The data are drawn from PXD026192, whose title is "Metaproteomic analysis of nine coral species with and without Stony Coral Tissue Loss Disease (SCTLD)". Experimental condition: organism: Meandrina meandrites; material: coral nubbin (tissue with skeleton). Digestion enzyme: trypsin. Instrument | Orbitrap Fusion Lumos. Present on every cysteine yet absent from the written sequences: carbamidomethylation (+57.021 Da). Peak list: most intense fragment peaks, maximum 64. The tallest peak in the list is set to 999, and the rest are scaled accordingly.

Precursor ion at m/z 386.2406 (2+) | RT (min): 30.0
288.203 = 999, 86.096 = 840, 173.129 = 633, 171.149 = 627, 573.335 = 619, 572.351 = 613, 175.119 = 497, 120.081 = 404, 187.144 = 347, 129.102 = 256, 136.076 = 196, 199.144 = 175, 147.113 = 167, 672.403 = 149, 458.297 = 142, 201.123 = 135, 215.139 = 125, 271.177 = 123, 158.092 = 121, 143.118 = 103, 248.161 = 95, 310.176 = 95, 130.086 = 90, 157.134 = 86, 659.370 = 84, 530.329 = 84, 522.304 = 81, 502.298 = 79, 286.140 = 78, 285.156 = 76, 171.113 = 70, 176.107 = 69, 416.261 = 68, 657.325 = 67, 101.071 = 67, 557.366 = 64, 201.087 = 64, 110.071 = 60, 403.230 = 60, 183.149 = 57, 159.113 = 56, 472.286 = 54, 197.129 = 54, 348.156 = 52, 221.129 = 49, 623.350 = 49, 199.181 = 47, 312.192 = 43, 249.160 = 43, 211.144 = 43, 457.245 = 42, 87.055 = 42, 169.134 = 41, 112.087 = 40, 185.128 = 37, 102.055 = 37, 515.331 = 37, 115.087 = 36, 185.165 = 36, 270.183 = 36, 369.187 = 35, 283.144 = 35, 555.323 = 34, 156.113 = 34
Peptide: VVAVDLR
Probability correct: 98%
Alternatives: none in contention
Chemical formula: C34H62N10O10; Theoretical neutral mass: 770.4650 Da; Precursor mass error: +2.1 ppm; Share of listed intensity explained: 48%; Bonds covered: 6 of 6; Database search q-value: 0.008; Order not fixed by the main ion series: none
What each peak is: y1 = 175.119, y2 = 288.203, y3 = 403.230, y4 = 502.298, y5 = 573.335, y6 = 672.403, b2 = 199.144, b3 = 270.183, y1-NH3 = 158.092, y2-NH3 = 271.177, y5-H2O = 555.323, a2 = 171.149, internal-VA-CO = 143.118, internal-VA = 171.113, internal-AVD = 286.140, imm. L/I = 86.096, imm. R-NH3 = 112.087